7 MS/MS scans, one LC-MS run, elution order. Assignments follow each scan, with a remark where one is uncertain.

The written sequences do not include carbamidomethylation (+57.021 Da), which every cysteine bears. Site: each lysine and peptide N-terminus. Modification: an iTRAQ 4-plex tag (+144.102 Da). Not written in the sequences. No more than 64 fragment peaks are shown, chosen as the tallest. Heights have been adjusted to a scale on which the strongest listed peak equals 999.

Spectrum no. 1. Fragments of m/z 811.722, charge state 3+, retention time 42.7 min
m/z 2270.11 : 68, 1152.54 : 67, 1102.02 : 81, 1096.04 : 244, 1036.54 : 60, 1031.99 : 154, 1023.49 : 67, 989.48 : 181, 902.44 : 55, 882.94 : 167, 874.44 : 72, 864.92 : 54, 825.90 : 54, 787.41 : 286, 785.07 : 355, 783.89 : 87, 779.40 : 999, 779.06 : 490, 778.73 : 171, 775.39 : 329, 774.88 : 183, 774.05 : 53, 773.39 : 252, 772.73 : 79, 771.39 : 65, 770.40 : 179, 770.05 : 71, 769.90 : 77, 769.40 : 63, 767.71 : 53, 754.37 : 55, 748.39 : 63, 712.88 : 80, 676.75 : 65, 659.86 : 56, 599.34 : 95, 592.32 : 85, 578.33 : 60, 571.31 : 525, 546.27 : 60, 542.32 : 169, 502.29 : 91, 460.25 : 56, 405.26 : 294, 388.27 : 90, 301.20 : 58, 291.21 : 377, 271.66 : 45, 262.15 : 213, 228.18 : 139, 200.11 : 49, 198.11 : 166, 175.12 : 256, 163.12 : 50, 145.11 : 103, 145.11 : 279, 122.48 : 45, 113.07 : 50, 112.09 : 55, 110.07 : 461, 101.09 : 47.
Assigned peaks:
* 291.21 = y1
* 405.26 = y2
* 542.32 = y3
* 271.66 = y3 2+
* 599.34 = y4
* 787.41 = y6
* 902.44 = y7
* 989.48 = y8
* 1152.54 = y9
* 712.88 = y10 2+
* 769.90 = y11 2+
* 882.94 = y13 2+
* 502.29 = b3
* 769.40 = y6-H2O
* 770.40 = y6-NH3
* 825.90 = y12-NH3 2+
* 874.44 = y13-NH3 2+
* 571.31 = b4-H3PO4
* 592.32 = b8-H3PO4 2+
* 774.88 = b11-H3PO4 2+
* 779.06 = parent-H3PO4 3+
* 110.07 = imm H
* 112.09 = imm R-NH3
* 145.11 = intact tag
* 775.39 = b11-H3PO4 2+ M+1
* 779.40 = parent-H3PO4 3+ M+1
ID: RSNS[+79.9663]PENKYSDSTGHNK (98%)
Chemical formula: C89[13C]9H158N30[15N]3O37P
Share of listed intensity explained: 62%
Backbone bonds with an ion: 12 of 16
From protein: WW domain-containing adapter protein with coiled-coil (Wac, Q924H7)
Protein's organism: Mus musculus

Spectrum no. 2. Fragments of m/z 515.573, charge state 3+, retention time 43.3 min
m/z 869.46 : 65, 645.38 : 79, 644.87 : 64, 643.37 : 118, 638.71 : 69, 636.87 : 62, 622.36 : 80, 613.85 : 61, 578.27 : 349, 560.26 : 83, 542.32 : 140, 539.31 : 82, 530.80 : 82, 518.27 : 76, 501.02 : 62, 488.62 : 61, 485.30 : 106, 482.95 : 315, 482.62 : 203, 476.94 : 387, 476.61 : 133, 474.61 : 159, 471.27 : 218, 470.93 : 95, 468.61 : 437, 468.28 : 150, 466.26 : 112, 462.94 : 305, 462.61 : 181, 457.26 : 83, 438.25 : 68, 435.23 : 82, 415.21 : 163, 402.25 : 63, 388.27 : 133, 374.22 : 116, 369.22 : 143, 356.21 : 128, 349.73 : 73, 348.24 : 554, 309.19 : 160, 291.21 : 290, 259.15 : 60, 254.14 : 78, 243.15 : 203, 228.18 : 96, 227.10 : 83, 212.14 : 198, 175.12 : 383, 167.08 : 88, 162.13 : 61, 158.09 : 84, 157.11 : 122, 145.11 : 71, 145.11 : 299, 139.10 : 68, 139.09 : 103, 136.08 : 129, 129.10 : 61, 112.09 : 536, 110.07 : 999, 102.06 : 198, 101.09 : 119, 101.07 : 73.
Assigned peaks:
* 291.21 = y1
* 348.24 = y2
* 485.30 = y3
* 243.15 = y3 2+
* 542.32 = y4
* 643.37 = y5
* 869.46 = y7
* 435.23 = y7 2+
* 259.15 = b1
* 415.21 = b3-H3PO4
* 578.27 = b4-H3PO4
* 102.06 = imm E
* 110.07 = imm H
* 136.08 = imm Y
* 145.11 = intact tag
ID: NS[+79.9663]SYPETGHGK (55%); else NSS[+79.9663]YPETGHGK (40%)
The doubt is over which residue is modified.
From protein: Cyclin-dependent kinase 17 (Cdk17, Q8K0D0)
Protein's organism: Mus musculus

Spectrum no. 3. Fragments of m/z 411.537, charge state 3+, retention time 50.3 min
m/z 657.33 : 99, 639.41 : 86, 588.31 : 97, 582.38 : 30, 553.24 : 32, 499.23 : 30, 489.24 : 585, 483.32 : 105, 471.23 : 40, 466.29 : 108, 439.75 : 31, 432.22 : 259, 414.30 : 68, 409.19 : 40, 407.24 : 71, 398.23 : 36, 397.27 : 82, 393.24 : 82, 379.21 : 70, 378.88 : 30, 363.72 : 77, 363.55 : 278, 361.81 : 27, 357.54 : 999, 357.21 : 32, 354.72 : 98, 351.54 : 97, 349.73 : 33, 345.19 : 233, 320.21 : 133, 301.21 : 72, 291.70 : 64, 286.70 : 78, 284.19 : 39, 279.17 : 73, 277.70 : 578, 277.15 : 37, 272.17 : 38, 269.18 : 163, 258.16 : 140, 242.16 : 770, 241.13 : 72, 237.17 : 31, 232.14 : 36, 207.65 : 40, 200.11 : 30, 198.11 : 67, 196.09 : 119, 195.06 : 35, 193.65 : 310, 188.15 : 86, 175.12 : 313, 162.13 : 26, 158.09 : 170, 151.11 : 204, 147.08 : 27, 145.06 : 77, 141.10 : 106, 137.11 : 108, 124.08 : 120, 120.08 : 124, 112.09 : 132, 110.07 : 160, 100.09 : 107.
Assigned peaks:
* 175.12 = y1
* 409.19 = y3
* 553.24 = y5
* 301.21 = b1
* 151.11 = b1 2+
* 414.30 = b2
* 207.65 = b2 2+
* 158.09 = y1-NH3
* 258.16 = y2-CH4SO
* 345.19 = y3-CH4SO
* 196.09 = y3-H2O 2+
* 432.22 = y4-CH4SO
* 489.24 = y5-CH4SO
* 588.31 = y6-CH4SO
* 397.27 = b2-NH3
* 483.32 = b3-H3PO4
* 242.16 = b3-H3PO4 2+
* 582.38 = b4-H3PO4
* 291.70 = b4-H3PO4 2+
* 639.41 = b5-H3PO4
* 320.21 = b5-H3PO4 2+
* 363.72 = b6-H3PO4 2+
* 407.24 = b7-H3PO4 2+
* 378.88 = parent-H3PO4 3+
* 112.09 = imm R-NH3
ID: RLS[+79.9663]VGSSM[+15.9949]R (99%)
Chemical formula: C43[13C]3H86N16[15N]O18PS
Share of listed intensity explained: 46%
Backbone bonds with an ion: 5 of 8
From protein: Large neutral amino acids transporter small subunit 4 (Slc43a2, Q8CGA3)
Protein's organism: Mus musculus

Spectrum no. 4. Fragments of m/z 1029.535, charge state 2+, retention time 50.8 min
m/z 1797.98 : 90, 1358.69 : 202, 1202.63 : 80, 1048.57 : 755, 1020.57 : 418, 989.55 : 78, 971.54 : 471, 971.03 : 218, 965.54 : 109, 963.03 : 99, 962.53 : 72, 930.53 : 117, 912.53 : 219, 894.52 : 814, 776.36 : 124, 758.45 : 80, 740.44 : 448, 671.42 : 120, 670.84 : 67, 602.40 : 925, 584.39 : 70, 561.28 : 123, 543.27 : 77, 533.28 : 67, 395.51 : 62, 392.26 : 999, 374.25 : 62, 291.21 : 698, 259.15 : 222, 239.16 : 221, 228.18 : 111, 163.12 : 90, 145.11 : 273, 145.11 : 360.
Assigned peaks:
* 291.21 = y1
* 392.26 = y2
* 602.40 = y4
* 259.15 = b1
* 561.28 = b4
* 776.36 = b7
* 1048.57 = b8
* 1202.63 = b10
* 374.25 = y2-H2O
* 584.39 = y4-H2O
* 671.42 = y5-H3PO4
* 758.45 = y6-H3PO4
* 912.53 = y8-H3PO4
* 543.27 = b4-H2O
* 1358.69 = b12-H3PO4
* 533.28 = a4
* 1020.57 = a8
* 145.11 = intact tag
ID: NSSQTGGKPGSS[+79.9663]PITK (98%)
Chemical formula: C75[13C]9H145N23[15N]3O31P
Share of listed intensity explained: 63%
Backbone bonds with an ion: 8 of 15
From protein: Mediator of RNA polymerase II transcription subunit 1 (Med1, Q925J9)
Protein's organism: Mus musculus

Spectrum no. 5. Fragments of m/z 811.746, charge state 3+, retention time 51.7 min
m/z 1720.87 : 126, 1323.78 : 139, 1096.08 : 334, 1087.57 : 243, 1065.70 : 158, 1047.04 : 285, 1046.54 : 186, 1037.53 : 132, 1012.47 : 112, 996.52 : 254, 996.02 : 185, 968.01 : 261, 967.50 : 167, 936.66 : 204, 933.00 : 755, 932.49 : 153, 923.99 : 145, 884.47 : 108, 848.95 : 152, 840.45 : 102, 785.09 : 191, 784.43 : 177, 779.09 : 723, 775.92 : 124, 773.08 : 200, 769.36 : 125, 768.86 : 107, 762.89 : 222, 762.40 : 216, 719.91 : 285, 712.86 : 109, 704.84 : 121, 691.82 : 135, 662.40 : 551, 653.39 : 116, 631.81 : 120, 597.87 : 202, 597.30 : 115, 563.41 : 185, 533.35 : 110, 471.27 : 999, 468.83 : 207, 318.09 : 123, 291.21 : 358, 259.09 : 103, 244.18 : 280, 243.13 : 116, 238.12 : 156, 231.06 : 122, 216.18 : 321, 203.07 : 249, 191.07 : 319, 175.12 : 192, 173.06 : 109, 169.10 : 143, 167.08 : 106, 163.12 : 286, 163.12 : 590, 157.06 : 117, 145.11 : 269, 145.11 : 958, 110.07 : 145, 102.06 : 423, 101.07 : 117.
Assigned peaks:
* 291.21 = y1
* 563.41 = y2
* 936.66 = y4
* 468.83 = y4 2+
* 1065.70 = y5
* 533.35 = y5 2+
* 597.87 = y6 2+
* 1323.78 = y7
* 662.40 = y7 2+
* 719.91 = y8 2+
* 784.43 = y9 2+
* 848.95 = y10 2+
* 884.47 = y11 2+
* 933.00 = y12 2+
* 244.18 = b1
* 653.39 = y7-H2O 2+
* 775.92 = y9-NH3 2+
* 923.99 = y12-H2O 2+
* 967.50 = y13-H3PO4 2+
* 996.02 = y14-H3PO4 2+
* 1046.54 = y15-H3PO4 2+
* 471.27 = b4-H3PO4
* 1012.47 = b9-H3PO4
* 216.18 = a1
* 779.09 = parent-H3PO4 3+
* 169.10 = internal-PA
* 259.09 = internal-EE
* 102.06 = imm E
* 145.11 = intact tag
* 968.01 = y13-H3PO4 2+ M+1
* 996.52 = y14-H3PO4 2+ M+1
* 1047.04 = y15-H3PO4 2+ M+1
ID: VTGS[+79.9663]PAEEDEEETKKK (98%)
Chemical formula: C89[13C]12H170N23[15N]4O39P
Share of listed intensity explained: 62%
Backbone bonds with an ion: 12 of 15
From protein: Coilin (Coil, Q5SU73)
Protein's organism: Mus musculus

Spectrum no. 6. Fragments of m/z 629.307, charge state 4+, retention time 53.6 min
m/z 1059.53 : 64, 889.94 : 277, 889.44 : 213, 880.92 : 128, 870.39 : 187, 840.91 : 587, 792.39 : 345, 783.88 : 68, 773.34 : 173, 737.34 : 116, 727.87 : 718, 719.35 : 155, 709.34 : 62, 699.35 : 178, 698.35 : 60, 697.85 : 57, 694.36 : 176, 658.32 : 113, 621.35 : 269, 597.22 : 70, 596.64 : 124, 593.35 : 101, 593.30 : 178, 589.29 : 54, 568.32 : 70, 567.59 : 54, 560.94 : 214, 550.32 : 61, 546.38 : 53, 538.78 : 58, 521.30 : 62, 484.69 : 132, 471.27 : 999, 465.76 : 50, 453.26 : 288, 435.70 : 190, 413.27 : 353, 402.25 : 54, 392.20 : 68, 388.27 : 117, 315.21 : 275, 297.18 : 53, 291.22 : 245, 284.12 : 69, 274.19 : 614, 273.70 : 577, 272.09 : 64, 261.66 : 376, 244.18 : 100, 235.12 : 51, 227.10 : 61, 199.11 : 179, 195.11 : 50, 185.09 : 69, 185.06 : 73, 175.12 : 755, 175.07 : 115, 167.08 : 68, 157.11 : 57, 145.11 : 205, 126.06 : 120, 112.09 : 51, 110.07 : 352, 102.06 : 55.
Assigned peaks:
* 175.12 = y1
* 694.36 = y6
* 538.78 = y9 2+
* 699.35 = y12 2+
* 727.87 = y13 2+
* 792.39 = y14 2+
* 840.91 = y15 2+
* 560.94 = y15 3+
* 889.44 = y16 2+
* 593.30 = y16 3+
* 244.18 = b1
* 315.21 = b2
* 402.25 = b3
* 737.34 = b6
* 157.11 = y1-H2O
* 392.20 = y3-NH3
* 1059.53 = y9-NH3
* 719.35 = y13-NH3 2+
* 880.92 = y16-NH3 2+
* 471.27 = b4-H3PO4
* 568.32 = b5-H3PO4
* 709.34 = a6
* 167.08 = internal-PS-H2O
* 185.09 = internal-PS
* 195.11 = internal-PP
* 199.11 = internal-TP
* 227.10 = internal-PE
* 235.12 = internal-HP
* 284.12 = internal-PEG
* 102.06 = imm E
* 110.07 = imm H
* 112.09 = imm R-NH3
* 145.11 = intact tag
* 889.94 = y16 2+ M+1
ID: VASS[+79.9663]PAPPEGPSHPREPSTPHR (98%)
Chemical formula: C102[13C]3H165N33[15N]O36P
Share of listed intensity explained: 59%
Backbone bonds with an ion: 11 of 21
From protein: Citron Rho-interacting kinase (Cit, P49025)
Protein's organism: Mus musculus

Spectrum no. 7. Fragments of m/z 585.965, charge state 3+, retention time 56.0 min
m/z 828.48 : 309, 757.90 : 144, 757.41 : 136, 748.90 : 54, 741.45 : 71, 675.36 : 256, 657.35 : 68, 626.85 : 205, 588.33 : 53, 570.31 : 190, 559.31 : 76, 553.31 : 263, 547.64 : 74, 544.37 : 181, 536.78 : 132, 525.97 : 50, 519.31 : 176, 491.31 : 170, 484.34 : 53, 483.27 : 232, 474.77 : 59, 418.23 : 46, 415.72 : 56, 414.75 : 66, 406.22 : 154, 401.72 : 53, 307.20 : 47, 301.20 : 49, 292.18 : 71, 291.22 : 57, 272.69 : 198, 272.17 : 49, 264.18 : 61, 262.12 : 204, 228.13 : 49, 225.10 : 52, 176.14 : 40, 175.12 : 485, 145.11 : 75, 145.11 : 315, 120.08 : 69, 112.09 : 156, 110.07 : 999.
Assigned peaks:
* 175.12 = y1
* 544.37 = y3
* 272.69 = y3 2+
* 292.18 = b1
* 406.22 = b2
* 519.31 = b3
* 415.72 = b6 2+
* 307.20 = y4-H3PO4 2+
* 741.45 = y5-H3PO4
* 828.48 = y6-H3PO4
* 414.75 = y6-H3PO4 2+
* 483.27 = y7-H3PO4 2+
* 570.31 = y9-H3PO4 2+
* 626.85 = y10-H3PO4 2+
* 588.33 = b4-H2O
* 675.36 = b5-H2O
* 264.18 = a1
* 491.31 = a3
* 553.31 = parent-H3PO4 3+
* 225.10 = internal-SH
* 228.13 = internal-NL
* 110.07 = imm H
* 112.09 = imm R-NH3
* 120.08 = imm F
* 145.11 = intact tag
ID: FNLSSHSQS[+79.9663]PKR (98%)
Chemical formula: C67[13C]6H119N22[15N]2O24P
Share of listed intensity explained: 77%
Backbone bonds with an ion: 6 of 11
From protein: Anaphase-promoting complex subunit 1 (Anapc1, P53995)
Protein's organism: Mus musculus

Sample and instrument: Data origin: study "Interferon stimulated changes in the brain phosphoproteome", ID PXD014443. The sample was prepared from Mus musculus. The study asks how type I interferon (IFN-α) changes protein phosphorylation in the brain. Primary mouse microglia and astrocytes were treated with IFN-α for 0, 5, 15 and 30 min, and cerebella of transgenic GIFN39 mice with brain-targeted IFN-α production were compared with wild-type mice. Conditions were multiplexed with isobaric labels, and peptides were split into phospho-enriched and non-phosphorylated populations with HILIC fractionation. Urea/thiourea lysis, reduction/alkylation, trypsin digestion, 4-plex iTRAQ labelling, phosphopeptide enrichment into single, multi and non-phosphorylated pools, offline HILIC fractionation (10 fractions), DDA on Q Exactive Plus. Recorded for this sample: material: primary astrocytes; extract: singly phosphorylated peptides; fraction: 2. Proteins were digested with trypsin.